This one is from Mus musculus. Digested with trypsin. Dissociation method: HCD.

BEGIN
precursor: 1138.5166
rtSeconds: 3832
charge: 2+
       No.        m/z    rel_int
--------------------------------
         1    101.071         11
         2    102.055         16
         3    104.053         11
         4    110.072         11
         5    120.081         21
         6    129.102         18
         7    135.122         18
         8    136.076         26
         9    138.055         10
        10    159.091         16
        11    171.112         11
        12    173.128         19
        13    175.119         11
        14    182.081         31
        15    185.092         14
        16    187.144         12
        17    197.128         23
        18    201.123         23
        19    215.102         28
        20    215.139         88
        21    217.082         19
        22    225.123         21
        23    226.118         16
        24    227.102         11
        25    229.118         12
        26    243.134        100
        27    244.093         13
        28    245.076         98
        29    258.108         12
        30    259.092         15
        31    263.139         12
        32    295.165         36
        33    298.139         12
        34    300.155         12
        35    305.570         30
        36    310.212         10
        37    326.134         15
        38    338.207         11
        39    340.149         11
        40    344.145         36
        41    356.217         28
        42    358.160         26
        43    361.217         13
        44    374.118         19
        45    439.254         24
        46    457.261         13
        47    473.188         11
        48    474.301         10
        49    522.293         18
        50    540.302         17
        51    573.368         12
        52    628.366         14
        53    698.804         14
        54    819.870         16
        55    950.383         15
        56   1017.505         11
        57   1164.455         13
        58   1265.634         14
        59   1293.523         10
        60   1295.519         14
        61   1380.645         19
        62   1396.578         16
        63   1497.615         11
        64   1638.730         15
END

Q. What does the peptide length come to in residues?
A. 19 amino acid residues.

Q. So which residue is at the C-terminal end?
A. Y (tyrosine).

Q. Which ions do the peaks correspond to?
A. 243.13: b2; 245.08: DE internal; 215.14: a2; 295.17: y2; 344.15: EVD internal; 182.08: y1; 356.22: b3; 215.10: VD internal; 358.16: EEV internal; 136.08: imm(Y); 439.25: b4-H2O; 201.12: EV-CO internal; 120.08: imm(F); 225.12: b2-H2O; 374.12: DEE internal; 1380.65: b12; 217.08: TD internal; 540.30: b5-H2O; 102.06: a1; 819.87: b14++; 326.13: EVD-H2O internal; 1638.73: b14; 259.09: EE internal; 457.26: b4; 229.12: EV internal; 338.21: b3-H2O; 340.15: EEV-H2O internal; 104.05: imm(M); 473.19: DEEV internal; 1017.51: b9

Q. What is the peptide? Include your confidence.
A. ELLTTMGDRFTDEEVDELY
Confidence: very strong